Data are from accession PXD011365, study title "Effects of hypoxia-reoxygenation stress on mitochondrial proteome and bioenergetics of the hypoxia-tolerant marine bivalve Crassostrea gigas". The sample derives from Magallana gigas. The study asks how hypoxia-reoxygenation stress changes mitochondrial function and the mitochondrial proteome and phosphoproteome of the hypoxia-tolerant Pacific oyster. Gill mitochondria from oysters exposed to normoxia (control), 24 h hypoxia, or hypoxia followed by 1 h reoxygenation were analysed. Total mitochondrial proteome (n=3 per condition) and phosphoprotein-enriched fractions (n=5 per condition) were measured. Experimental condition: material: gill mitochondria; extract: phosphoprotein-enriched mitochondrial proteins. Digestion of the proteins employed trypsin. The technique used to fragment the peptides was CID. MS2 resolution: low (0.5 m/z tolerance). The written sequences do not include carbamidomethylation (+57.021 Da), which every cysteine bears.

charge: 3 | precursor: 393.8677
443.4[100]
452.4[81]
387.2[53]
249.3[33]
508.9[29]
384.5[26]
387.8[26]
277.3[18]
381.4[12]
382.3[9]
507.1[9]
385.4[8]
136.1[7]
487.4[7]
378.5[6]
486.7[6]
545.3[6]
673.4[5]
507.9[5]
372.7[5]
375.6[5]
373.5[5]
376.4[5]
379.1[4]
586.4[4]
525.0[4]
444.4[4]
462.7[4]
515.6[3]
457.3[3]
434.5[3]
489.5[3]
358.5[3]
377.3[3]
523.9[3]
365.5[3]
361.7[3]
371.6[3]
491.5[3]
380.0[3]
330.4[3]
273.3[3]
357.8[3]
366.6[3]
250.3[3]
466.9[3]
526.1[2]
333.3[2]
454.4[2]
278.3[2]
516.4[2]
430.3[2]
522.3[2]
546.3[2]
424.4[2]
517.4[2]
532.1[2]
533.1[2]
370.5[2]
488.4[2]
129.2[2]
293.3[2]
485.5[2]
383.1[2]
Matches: {"YLETKPDGEK": "secure"}
Monoisotopic mass: 1178.5819 Da
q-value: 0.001
Measured neutral mass: 1178.581 Da
Assigned peaks: y_8-H2O^2+ = 443.4, y_8^2+ = 452.4, a_2 = 249.3, y_7^2+ = 387.8, b_2 = 277.3, b_4 = 507.1, y_5 = 545.3, y_6 = 673.4, y_3 = 333.3, y_5 iso1 = 546.3